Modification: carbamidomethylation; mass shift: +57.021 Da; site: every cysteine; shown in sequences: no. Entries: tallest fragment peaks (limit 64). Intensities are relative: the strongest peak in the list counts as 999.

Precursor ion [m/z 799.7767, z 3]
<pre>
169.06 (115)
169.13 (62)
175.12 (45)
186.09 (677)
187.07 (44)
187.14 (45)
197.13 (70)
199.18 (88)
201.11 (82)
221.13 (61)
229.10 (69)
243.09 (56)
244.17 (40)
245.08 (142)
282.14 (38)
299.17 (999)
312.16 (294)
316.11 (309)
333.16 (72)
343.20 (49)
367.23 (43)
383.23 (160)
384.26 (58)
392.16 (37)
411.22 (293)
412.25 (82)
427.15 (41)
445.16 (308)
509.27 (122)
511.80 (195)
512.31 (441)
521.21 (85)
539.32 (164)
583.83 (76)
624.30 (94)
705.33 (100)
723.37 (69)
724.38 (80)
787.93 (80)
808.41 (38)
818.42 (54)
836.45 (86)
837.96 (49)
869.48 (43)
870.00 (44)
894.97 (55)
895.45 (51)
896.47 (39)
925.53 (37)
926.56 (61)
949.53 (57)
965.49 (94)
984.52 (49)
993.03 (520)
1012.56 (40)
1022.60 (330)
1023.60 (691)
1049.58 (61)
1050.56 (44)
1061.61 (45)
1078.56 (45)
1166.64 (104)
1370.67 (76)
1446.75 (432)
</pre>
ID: GELIPVDVKPGDEVILVDFGGTK, probability 90%
Molecular formula: C109H177N25O35; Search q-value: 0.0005; Species: Psylliodes chrysocephalus; Stretches of unproven order: G1-E2, P5-V6, P10-V14, F19-K23
Peaks accounted for:
169.06	b2-H2O
187.07	b2
282.14	b3-H2O
312.16	internal PVD
343.20	internal DVK
411.22	internal PVDV
509.27	y5
539.32	internal PVDVK
624.30	y6
723.37	y7
724.38	b7
787.93	y15++
836.45	y8
837.96	b16++
894.97	y17++
949.53	y9
984.52	y19-NH3++
993.03	y19++
1049.58	y20++
1446.75	y14

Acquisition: Sample organism: Psylliodes chrysocephalus. Experimental condition: material: whole body, adult females (pool of 4). Cleaved with trypsin. For these measurements the instrument was Q Exactive and fragmentation was done by HCD.